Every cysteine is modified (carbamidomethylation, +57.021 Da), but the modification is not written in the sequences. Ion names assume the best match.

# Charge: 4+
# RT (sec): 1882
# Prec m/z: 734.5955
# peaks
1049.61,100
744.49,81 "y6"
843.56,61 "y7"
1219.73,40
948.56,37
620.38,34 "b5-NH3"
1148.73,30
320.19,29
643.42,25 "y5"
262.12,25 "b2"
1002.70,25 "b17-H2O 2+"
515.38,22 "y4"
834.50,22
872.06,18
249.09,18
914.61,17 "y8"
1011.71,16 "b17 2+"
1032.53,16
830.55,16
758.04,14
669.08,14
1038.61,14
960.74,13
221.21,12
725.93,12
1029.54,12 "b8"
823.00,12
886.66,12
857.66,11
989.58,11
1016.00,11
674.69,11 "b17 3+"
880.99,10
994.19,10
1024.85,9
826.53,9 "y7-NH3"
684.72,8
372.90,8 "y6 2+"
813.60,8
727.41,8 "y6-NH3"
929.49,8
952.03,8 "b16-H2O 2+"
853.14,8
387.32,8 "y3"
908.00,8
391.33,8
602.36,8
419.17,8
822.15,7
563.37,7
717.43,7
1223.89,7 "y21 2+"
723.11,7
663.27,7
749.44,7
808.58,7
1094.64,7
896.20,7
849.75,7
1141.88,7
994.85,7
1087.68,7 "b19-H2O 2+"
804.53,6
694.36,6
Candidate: FNVEFDNYGHTHDETNTAVTQQLVR [confident, 99%]
Share of listed intensity explained: 37%; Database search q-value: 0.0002; Neutral mass: 2934.353 Da

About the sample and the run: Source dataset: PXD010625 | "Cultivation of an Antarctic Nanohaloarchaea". Recorded for this sample: run type: fraction series; organism: Candidatus Nanohaloarchaeum antarcticus with Halorubrum lacusprofundi (enrichment co-culture); material: cells (whole cell protein extract); extract: SDS-PAGE gel slice, in-gel trypsin digest; fraction: gel slice 95-175 kDa. The digestion used trypsin. The data come from Orbitrap Fusion Lumos. Fragment masses are of low resolution, good to about 0.5 m/z.